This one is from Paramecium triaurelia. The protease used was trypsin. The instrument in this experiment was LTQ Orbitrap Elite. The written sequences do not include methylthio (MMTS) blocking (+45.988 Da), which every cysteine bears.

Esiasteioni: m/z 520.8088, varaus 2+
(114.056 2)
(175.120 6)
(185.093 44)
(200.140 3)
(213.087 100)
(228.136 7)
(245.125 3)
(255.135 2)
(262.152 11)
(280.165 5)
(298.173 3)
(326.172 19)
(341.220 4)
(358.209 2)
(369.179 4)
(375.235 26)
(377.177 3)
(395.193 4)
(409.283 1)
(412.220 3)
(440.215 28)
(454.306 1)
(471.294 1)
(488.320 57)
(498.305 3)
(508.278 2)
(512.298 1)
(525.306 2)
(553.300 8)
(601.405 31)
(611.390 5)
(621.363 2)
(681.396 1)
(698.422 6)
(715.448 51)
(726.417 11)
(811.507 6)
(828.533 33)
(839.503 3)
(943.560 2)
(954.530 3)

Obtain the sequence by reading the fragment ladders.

Neutral mass 1039.603 Da (precursor m/z 520.8088, 2+).

Stepping through the y ions from the C-terminus, beginning from water plus a proton (19.018):
y1 175.120: +156.102 = R
y2 262.152: +87.032 = S
y3 375.235: +113.083 = L/I
y4 488.320: +113.085 = L/I
y5 601.405: +113.085 = L/I
y6 715.448: +114.043 = N
y7 828.533: +113.085 = L/I
y8 943.560: +115.027 = D
Gap from the last y ion to MH+: 97.05 = tentatively P

b ladder from the N-terminus, baseline proton = 1.007:
b2 213.087: +212.080 = a gap that fits D + P (order open)
b3 326.172: +113.085 = L/I
b4 440.215: +114.043 = N
b5 553.300: +113.085 = L/I

These singly charged ions give only part of the sequence: {97.05}DLNLLLSR. Mass does not tell L from I, so L stands for either.

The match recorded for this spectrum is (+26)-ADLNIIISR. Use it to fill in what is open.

(+26)-A accounts for the 97.05 gap (calc. 97.053).
Total: 1039.603 Da calculated, 1039.603 Da from the precursor.

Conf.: 90%
Annotation: 175.120 y1; 262.152 y2; 375.235 y3; 488.320 y4; 601.405 y5; 715.448 y6; 828.533 y7; 943.560 y8; 213.087 b2; 326.172 b3; 440.215 b4; 553.300 b5; 245.125 y2-NH3; 358.209 y3-NH3; 471.294 y4-NH3; 698.422 y6-NH3; 811.507 y7-NH3; 185.093 a2; 298.173 a3; 412.220 a4; 525.306 a5; 512.298 precursor-NH3²⁺; 200.140 internal LN-CO; 228.136 internal LN; 341.220 internal LNI; 454.306 internal LNII